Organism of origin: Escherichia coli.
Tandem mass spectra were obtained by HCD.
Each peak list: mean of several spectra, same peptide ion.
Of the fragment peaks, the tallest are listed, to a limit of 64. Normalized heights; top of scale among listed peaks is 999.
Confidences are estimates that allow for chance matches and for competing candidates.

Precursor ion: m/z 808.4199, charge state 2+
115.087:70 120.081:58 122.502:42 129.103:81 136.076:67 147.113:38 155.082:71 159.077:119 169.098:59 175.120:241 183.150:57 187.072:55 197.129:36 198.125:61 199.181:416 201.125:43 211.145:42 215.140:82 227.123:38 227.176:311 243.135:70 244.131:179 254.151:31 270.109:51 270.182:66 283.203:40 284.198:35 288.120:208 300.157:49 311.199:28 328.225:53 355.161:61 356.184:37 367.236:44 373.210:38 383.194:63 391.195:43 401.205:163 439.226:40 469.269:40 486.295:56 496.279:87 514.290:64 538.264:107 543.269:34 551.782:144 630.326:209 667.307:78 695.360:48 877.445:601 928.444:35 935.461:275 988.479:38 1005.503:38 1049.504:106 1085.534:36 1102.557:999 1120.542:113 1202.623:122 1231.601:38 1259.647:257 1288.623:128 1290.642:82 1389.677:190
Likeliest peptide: LLTGEPQPIEFTDR (confidence 99%)
Formula: C72H114N18O24
Calculated monoisotopic mass: 1614.8253 Da
Backbone bonds with an ion: 10 of 13
Protein: Citrate lyase alpha chain (citF, P75726)
Protein positions: 476-489
Protein's organism: Escherichia coli
Fragment ions:
ion	m/z
imm(F)	120.081
int. TG	159.077
y1	175.120
int. PI-28	183.150
int. GE	187.072
int. LT-18	197.129
a2	199.181
int. PI	211.145
int. LT	215.140
b2	227.176
int. IE	243.135
int. TGE-18	270.109
int. TGE	288.120
b3	328.225
int. EPQ	355.161
b4-18	367.236
y3	391.195
int. LTGE	401.205
y7(2+)	439.226
a5	486.295
b5-18	496.279
b5	514.290
y4	538.264
y9-17(2+)	543.269
y9(2+)	551.782
y5	667.307
y7	877.445
y8-17	988.479
y8	1005.503
y9-17	1085.534
y9	1102.557
y10	1231.601
y11	1288.623
y12	1389.677